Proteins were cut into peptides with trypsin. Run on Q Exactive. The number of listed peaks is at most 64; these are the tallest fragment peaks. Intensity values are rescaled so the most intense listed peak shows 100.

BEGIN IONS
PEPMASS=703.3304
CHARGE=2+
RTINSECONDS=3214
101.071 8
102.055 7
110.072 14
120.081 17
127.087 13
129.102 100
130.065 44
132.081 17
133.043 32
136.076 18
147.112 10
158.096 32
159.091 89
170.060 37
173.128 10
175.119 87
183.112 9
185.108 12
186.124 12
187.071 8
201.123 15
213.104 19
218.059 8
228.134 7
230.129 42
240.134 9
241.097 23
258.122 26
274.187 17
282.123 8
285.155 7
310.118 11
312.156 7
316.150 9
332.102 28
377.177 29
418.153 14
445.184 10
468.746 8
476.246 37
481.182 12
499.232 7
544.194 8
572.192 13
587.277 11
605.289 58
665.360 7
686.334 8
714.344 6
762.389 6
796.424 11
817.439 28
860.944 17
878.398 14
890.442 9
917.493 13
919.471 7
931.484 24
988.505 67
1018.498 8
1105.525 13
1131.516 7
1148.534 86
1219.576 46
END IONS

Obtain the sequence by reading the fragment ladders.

The precursor's neutral mass is 1404.646 Da, given m/z 703.3304 and charge 2+.

y series, C-terminal residue first, counted from water plus a proton (19.018):
y1 175.119: +156.101 = R
y3 377.177: +202.058 = possibly A + M, or D + S
y4 476.246: +99.069 = V
y5 605.289: +129.043 = E
y7 817.439: +212.150 = possibly L/I + V
y8 931.484: +114.045 = N
y9 988.505: +57.021 = G
y10 1148.534: +160.029 = C(+57.02)
y11 1219.576: +71.042 = A
End of the y ladder to MH+: 186.08 = W

b ladder (N-terminus first), start = proton (1.007):
b2 258.122: +257.115 = possibly A + W, or E + Q
b3 418.153: +160.031 = C(+57.02)

These steps get as far as WAC(cam)GN<212.150>EV<202.058>R, leaving the gaps open.

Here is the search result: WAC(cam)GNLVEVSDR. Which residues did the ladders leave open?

- LV: calculated 212.152, observed 212.150
- SD: calculated 202.059, observed 202.058
Calculated mass 1404.646 Da; observed 1404.646 Da.

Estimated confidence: confident
Fragment assignments:
159.091 → Imm-W
175.119 → y1
1148.534 → y10
988.505 → y9
605.289 → y5
1219.576 → y11
230.129 → a2
476.246 → y4
133.043 → Imm-C(cam)
377.177 → y3
332.102 → int C(cam)GN
817.439 → y7
258.122 → b2
931.484 → y8
418.153 → b3
572.192 → b5-NH3
587.277 → y5-H2O
445.184 → int C(cam)GNL
316.150 → int EVS
218.059 → int C(cam)G
228.134 → int NL
285.155 → int GNL
1131.516 → y10-NH3
102.055 → Imm-E